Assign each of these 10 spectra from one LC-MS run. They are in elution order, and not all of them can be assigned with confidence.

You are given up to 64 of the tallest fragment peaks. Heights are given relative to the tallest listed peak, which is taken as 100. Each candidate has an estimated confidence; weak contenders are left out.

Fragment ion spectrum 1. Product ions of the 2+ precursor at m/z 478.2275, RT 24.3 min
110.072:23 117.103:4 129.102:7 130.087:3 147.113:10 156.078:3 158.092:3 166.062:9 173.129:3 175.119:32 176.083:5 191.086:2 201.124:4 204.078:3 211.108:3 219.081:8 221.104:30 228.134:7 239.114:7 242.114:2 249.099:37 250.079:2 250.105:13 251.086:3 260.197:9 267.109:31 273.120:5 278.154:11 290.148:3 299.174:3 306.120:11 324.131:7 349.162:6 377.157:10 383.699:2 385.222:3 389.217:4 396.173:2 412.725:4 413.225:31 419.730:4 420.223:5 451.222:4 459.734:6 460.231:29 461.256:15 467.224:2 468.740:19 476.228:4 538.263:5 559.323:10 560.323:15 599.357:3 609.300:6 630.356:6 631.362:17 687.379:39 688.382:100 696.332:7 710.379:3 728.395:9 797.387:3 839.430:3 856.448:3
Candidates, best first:
1. GTTSAAYER, high, 90%
Fragment assignments: y1-NH3 (158.092) | y1 (175.119) | b3-H2O (242.114) | y3 (467.224) | y4 (538.263) | y5 (609.300) | y6 (696.332) | y7 (797.387)

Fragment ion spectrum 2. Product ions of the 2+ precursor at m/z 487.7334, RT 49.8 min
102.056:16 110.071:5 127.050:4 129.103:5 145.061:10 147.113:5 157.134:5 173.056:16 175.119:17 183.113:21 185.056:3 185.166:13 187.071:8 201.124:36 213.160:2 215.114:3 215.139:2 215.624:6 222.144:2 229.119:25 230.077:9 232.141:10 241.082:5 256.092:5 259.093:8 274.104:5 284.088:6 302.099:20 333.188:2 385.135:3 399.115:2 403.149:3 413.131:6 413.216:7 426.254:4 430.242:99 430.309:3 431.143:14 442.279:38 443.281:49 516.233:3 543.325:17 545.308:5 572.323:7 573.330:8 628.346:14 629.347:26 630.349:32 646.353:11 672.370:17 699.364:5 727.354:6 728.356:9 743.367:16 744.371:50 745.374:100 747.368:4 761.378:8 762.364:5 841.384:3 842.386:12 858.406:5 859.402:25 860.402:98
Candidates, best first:
1. EDGELPTGR isolated at M+1, very high, 99%
Fragment assignments: a1 (102.056) | y1 (175.119) | y2-NH3 (215.114) | y4^2 (215.624) | y2 (232.141) | a3 (274.104) | b3-H2O (284.088) | b3 (302.099) | y3 (333.188) | a4 (403.149) | b4-H2O (413.131) | y4-NH3 (413.216) | y4 (430.242) | b4 (431.143) | y5 (543.325) | y6 (672.370)

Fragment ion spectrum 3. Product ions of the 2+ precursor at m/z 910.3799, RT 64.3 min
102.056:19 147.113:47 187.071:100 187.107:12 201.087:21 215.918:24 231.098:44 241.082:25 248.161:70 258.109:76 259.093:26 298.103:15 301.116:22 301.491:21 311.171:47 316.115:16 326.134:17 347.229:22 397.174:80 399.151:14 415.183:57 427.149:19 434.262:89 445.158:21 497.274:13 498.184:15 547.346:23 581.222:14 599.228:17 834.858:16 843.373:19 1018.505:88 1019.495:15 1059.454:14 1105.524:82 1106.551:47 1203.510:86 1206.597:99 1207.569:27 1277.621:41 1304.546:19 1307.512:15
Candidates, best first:
1. EEGEATSGS(ph)DTELSVTK, moderate, 80%
2. EEGEATSGSDT(ph)ELSVTK, very low, 15%
These differ only in where the modification sits.
Fragment assignments (top candidate): a1 (102.056) | y1 (147.113) | int(EG) (187.071) | int(SV) (187.107) | int(EA) (201.087) | a2 (231.098) | b2-H2O (241.082) | y2 (248.161) | int(GEA) (258.109) | b2 (259.093) | b3-H2O (298.103) | b3 (316.115) | y3 (347.229) | b4-H2O (427.149) | y4 (434.262) | b4 (445.158) | b5-H2O (498.184) | y5 (547.346) | b6-H2O (599.228) | y10-H3PO4 (1018.505) | y9 (1059.454) | y11 (1203.510) | y12-H3PO4 (1206.597) | y13-H3PO4 (1277.621)

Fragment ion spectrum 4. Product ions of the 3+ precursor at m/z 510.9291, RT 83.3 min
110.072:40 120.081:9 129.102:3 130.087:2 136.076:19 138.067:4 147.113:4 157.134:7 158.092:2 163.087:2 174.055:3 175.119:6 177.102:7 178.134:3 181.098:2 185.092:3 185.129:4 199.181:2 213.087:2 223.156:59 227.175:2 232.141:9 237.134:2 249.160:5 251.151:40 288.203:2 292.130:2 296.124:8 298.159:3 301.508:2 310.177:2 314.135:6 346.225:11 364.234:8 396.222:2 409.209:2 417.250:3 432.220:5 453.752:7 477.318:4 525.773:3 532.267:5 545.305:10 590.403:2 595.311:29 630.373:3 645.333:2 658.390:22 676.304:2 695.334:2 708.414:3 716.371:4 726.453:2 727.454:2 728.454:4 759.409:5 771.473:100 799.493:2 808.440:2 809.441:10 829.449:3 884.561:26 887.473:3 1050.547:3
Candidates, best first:
1. GFYIYQEGVK(cam)NR, very low, 35%
Fragment assignments: imm(F) (120.081) | imm(Y) (136.076) | y1-NH3 (158.092) | y1 (175.119) | a2 (177.102) | y8^2 (525.773) | y5 (630.373) | y6 (759.409) | y7 (887.473) | y8 (1050.547)

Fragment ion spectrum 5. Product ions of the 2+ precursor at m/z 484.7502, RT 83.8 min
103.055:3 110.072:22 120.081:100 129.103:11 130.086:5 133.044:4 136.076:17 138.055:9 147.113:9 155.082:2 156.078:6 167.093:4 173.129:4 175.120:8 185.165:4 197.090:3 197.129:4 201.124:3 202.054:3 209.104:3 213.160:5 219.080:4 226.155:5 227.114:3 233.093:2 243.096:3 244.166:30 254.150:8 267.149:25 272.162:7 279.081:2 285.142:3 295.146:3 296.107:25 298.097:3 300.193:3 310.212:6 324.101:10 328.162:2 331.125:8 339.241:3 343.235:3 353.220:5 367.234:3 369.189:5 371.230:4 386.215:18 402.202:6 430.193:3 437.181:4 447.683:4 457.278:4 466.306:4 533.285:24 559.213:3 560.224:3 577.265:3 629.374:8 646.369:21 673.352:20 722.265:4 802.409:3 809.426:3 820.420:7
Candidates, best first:
1. FFTDNVPK isolated at M+1, very high, 99%
Fragment assignments: imm(F) (120.081) | y1-H2O (129.103) | y1-NH3 (130.086) | y1 (147.113) | y2-H2O (226.155) | y2 (244.166) | a2 (267.149) | b2 (295.146) | int(TDN) (331.125) | y3 (343.235) | y7-NH3^2 (402.202) | int(TDNV) (430.193) | y4 (457.278) | y6 (673.352) | y7-H2O (802.409) | y7 (820.420)

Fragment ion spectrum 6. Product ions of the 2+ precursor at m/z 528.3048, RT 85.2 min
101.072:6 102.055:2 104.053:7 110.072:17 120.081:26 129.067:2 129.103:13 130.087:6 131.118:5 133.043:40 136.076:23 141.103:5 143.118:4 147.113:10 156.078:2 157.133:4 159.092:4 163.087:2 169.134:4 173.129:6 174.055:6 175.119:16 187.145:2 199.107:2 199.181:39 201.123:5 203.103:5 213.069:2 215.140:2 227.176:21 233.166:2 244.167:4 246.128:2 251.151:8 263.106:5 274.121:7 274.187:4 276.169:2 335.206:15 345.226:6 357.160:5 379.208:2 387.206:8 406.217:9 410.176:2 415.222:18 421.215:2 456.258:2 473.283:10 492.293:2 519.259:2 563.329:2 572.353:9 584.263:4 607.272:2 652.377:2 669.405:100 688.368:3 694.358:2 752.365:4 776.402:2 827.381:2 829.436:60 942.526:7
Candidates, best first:
1. ILC(cam)PVQAVR, very high, 99%
Fragment assignments: imm(Q) (101.072) | imm(C(cam)) (133.043) | y1 (175.119) | a2 (199.181) | b2 (227.176) | int(LC(cam)-CO) (246.128) | int(LC(cam)) (274.121) | y2 (274.187) | y6^2 (335.206) | y3 (345.226) | int(C(cam)PV) (357.160) | b3 (387.206) | y7^2 (415.222) | y4-NH3 (456.258) | y4 (473.283) | y5 (572.353) | y6-NH3 (652.377) | y6 (669.405) | b6-NH3 (694.358) | y7 (829.436) | y8 (942.526)

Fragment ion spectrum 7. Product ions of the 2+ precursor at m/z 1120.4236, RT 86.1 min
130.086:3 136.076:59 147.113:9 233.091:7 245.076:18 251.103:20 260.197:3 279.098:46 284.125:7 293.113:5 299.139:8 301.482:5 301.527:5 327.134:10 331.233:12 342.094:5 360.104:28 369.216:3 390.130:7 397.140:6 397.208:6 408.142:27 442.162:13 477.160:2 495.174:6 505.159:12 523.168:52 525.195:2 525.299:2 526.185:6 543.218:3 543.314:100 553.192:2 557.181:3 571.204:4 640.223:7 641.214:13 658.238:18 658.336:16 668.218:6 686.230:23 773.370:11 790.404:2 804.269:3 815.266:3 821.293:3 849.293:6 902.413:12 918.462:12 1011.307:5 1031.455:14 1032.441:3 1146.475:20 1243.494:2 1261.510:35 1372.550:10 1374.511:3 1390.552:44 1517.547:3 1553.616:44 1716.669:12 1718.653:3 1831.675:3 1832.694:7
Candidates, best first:
1. YDEDYYEDDEEDDPDALK isolated at M+1, very high, 99%
Fragment assignments: y1-NH3 (130.086) | imm(Y) (136.076) | y1 (147.113) | int(DE) (245.076) | a2 (251.103) | y2 (260.197) | b2 (279.098) | int(PDA) (284.125) | int(YE) (293.113) | int(YY-CO) (299.139) | int(YY) (327.134) | y3 (331.233) | int(DED-H2O) (342.094) | int(DED) (360.104) | b3-H2O (390.130) | int(PDAL) (397.208) | b3 (408.142) | int(DYY) (442.162) | a4 (495.174) | b4-H2O (505.159) | b4 (523.168) | y5-H2O (525.299) | y5 (543.314) | int(EDYY) (571.204) | a5 (658.238) | y6 (658.336) | b5-H2O (668.218) | b5 (686.230) | y7 (773.370) | b6 (849.293) | y8 (902.413) | y9 (1031.455) | y10 (1146.475) | y11-H2O (1243.494) | y11 (1261.510) | y12-H2O (1372.550) | y12 (1390.552) | y13 (1553.616) | y14 (1716.669)

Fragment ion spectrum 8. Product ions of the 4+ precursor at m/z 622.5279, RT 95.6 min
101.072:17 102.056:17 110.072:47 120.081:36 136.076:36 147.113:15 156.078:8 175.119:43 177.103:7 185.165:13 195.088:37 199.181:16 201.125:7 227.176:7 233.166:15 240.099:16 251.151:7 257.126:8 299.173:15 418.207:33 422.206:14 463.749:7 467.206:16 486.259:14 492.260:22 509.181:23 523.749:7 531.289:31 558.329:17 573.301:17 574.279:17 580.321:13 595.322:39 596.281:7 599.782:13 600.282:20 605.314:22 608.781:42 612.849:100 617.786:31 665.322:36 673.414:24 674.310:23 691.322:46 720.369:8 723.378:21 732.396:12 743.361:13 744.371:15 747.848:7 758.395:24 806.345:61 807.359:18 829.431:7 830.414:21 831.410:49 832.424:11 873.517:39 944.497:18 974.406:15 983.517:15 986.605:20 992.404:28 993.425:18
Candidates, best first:
1. GHAEC(cam)LQHLTSLM(ox)GEDC(cam)LNER isolated at M+1, very high, 99%
Fragment assignments: imm(Q) (101.072) | imm(E) (102.056) | imm(H) (110.072) | y1 (175.119) | b2 (195.088) | y3 (418.207) | b8^2 (467.206) | b9^2 (523.749) | y4 (531.289) | b10^2 (574.279) | b11-H2O^2 (608.781) | b11^2 (617.786) | b12-H2O^2 (665.322) | y5 (691.322) | b13^2 (747.848) | y6 (806.345) | y8-H2O (974.406) | y8 (992.404)

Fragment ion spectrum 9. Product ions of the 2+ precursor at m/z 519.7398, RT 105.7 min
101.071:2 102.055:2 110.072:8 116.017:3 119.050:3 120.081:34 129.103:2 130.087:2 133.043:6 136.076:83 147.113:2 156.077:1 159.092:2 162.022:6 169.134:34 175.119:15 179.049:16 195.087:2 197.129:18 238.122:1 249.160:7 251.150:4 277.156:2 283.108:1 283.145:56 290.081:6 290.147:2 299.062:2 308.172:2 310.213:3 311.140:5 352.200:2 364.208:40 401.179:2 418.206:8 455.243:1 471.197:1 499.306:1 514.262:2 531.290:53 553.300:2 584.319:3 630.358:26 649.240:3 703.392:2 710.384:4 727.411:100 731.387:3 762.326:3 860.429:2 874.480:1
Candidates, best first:
1. YLLHGFEC(cam), moderate, 80%
Fragment assignments: imm(E) (102.055) | imm(H) (110.072) | imm(F) (120.081) | imm(C(cam)) (133.043) | imm(Y) (136.076) | y1 (179.049) | a2 (249.160) | b2 (277.156) | y2-H2O (290.081) | int(LHG) (308.172) | int(LHGF) (455.243) | int(HGFE) (471.197) | b5 (584.319) | y5 (649.240) | a6 (703.392) | b6 (731.387) | y6 (762.326) | b7 (860.429)

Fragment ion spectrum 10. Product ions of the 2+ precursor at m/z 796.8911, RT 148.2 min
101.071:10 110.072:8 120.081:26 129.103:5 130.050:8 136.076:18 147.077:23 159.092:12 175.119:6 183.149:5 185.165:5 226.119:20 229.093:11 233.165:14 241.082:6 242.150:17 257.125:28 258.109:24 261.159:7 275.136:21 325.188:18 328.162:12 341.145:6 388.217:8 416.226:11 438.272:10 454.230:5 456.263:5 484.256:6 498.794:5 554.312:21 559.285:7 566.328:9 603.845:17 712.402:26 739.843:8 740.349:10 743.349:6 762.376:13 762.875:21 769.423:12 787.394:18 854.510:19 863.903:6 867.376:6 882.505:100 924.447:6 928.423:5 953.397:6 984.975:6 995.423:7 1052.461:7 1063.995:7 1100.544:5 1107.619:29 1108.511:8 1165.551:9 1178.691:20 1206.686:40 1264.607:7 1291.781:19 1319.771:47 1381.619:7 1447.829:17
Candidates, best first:
1. NNVVIVMC(cam)DLC(cam)VR isolated at M+1, moderate, 75%
Fragment assignments: y1 (175.119) | b2 (229.093) | b3 (328.162) | p-H2O^2 (787.394) | y7 (953.397) | y8 (1052.461) | y9 (1165.551) | y10 (1264.607)

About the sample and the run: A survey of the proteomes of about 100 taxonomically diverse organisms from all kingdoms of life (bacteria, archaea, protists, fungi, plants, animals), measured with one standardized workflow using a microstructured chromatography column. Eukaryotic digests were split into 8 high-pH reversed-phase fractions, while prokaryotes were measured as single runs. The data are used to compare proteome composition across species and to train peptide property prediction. Recorded for this sample: organism: Gallus gallus; fraction: high-pH fraction 7. Cleaved with trypsin. Fragmentation: HCD; instrument: Q Exactive.